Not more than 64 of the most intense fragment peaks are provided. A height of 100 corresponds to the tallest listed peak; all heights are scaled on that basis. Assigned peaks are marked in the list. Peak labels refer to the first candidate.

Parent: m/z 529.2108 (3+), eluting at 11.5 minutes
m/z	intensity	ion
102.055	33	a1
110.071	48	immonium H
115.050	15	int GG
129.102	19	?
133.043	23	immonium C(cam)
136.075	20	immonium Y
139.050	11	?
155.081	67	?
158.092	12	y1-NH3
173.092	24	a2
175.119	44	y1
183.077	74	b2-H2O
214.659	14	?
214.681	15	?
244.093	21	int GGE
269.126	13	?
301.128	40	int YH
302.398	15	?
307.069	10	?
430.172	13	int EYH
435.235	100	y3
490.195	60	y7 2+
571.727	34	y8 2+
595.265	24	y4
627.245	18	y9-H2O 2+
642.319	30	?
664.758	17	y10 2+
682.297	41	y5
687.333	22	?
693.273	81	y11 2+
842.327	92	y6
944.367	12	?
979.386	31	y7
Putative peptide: EAGGEYHC(cam)SC(cam)PYR
Reliability: confident
Other contenders: n/a
PTMs: carbamidomethylation on C8 and carbamidomethylation on C10; Molecular formula: C65H92N20O23S2; Share of listed intensity explained: 79%; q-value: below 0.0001; Source protein: Sushi, nidogen and EGF-like domain-containing protein 1 (SNED1, Q8TER0); Position in protein: 597-609; Taxon: Homo sapiens

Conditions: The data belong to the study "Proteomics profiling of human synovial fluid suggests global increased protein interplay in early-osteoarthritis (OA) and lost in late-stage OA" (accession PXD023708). This sample is of Homo sapiens origin. The sample was digested using trypsin. The instrument was Q Exactive HF-X, and the fragmentation method was HCD.